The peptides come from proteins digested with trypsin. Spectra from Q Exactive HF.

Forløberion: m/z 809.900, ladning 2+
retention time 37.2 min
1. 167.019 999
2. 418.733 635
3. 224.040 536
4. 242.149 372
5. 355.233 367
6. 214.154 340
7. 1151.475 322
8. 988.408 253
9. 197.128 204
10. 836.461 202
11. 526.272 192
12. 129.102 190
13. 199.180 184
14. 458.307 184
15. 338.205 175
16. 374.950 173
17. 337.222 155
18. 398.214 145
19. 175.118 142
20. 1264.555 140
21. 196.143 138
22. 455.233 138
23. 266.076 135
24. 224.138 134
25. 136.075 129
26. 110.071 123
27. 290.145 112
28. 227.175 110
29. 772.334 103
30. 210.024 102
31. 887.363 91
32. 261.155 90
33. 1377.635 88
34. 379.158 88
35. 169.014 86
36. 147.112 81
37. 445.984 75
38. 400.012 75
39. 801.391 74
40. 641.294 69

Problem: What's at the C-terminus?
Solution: K = lysine.

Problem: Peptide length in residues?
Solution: The peptide has 15 residues.

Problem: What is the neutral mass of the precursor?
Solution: M = (m/z − 1.00728) × 2 = 1617.785 Da.

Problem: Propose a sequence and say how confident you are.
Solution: QLLLYTDMDAGHGGK
Match confidence: high

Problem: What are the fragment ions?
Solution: {"H immonium": 110.071, "y1-H2O": 129.102, "Y immonium": 136.075, "y1": 147.112, "int LL-CO": 199.180, "a2": 214.154, "b2-H2O": 224.138, "int LL": 227.175, "b2": 242.149, "y3": 261.155, "b3-H2O": 337.222, "b3-NH3": 338.205, "b3": 355.233, "y4": 398.214, "y5": 455.233, "y6": 526.272, "y7": 641.294, "y8": 772.334, "y9": 887.363, "y10": 988.408, "y11": 1151.475, "y12": 1264.555, "y13": 1377.635}

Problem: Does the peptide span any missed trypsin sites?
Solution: The peptide contains none.

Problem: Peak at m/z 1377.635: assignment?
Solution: The ion y13 gives the peak at m/z 1377.635; it corresponds to the last 13 residues (LLYTDMDAGHGGK), charge 1+.

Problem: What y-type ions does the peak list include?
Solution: y1, y3, y4, y5, y6, y7, y8, y9, y10, y11, y12 and y13.